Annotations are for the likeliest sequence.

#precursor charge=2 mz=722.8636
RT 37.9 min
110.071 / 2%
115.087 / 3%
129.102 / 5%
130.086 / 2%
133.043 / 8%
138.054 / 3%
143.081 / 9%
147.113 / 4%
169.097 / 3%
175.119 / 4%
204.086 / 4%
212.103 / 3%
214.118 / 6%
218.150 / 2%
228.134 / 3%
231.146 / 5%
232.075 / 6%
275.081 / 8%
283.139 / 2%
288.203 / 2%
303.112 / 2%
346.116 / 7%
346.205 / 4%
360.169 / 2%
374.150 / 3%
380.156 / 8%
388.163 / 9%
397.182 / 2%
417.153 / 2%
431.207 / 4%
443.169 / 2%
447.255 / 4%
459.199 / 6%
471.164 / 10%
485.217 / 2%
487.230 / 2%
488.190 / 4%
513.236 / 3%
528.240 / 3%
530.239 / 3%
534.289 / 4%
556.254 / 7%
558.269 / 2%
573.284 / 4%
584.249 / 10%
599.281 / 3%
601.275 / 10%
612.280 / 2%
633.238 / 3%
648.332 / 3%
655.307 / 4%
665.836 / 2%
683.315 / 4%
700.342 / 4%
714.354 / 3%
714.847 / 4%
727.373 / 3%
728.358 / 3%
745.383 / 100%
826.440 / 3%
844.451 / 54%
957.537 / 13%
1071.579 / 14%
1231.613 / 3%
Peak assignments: 115.087 is a2, 129.102 is y1-H2O, 130.086 is y1-NH3, 133.043 is C(cam) immonium, 143.081 is b2, 147.113 is y1, 212.103 is int PN, 214.118 is b3, 218.150 is y2, 228.134 is int NI, 232.075 is int AC(+57.02), 275.081 is int C(+57.02)N, 303.112 is int AAC(+57.02), 346.116 is int AC(+57.02)N, 346.205 is y4, 374.150 is b4, 388.163 is int C(+57.02)NI, 417.153 is int AAC(+57.02)N, 447.255 is y5, 459.199 is int AC(+57.02)NI, 471.164 is b5-NH3, 487.230 is int C(+57.02)NIV, 488.190 is b5, 528.240 is int PNSTGA, 534.289 is y6, 573.284 is a6, 584.249 is b6-NH3, 601.275 is b6, 648.332 is y7, 683.315 is b7-NH3, 700.342 is b7, 714.354 is parent-NH3²⁺, 727.373 is y8-H2O, 728.358 is y8-NH3, 745.383 is y8, 826.440 is y9-H2O, 844.451 is y9, 957.537 is y10, 1071.579 is y11, 1231.613 is y12
Possible identities:
* AAAC(+57.02)NIVPNSTGAAK	confident, 99%
Mods: carbamidomethylation on C4
Calculated mass: 1443.7140 Da
Backbone bonds with an ion: 12 of 14
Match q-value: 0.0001
Order taken from the database: G12-A13

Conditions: Enzyme: trypsin.